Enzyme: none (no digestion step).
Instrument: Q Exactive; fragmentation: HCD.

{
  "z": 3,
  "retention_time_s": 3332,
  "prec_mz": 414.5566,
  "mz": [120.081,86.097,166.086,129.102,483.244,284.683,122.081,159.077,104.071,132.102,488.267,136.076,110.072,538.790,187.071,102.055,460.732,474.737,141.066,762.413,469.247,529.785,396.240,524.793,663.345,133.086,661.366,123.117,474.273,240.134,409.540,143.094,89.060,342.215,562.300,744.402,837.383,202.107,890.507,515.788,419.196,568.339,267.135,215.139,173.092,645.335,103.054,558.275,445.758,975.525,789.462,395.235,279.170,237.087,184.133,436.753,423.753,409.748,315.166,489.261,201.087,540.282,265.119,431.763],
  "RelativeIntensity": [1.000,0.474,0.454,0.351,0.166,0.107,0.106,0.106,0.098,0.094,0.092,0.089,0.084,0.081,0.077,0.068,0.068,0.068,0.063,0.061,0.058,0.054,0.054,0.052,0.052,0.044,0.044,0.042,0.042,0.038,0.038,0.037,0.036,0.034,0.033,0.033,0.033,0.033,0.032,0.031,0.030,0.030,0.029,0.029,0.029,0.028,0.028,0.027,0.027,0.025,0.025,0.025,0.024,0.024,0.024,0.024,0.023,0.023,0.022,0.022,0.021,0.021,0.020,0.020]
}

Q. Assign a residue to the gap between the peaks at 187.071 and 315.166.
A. Difference 128.095, in line with lysine (K) (residue mass 128.095).

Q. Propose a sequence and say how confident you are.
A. GEKVLRYETF
Confidence: 99%
Close rivals: none

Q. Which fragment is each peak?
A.
86.097 immonium L/I
102.055 immonium E
120.081 immonium F
136.076 immonium Y
159.077 a2
166.086 y1
187.071 b2
267.135 y2
315.166 b3
342.215 b6++
488.267 b8++
529.785 b9-H2O++
538.790 b9++
562.300 int(LRYE)
975.525 b8

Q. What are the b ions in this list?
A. b2, b3, b6, b8 and b9.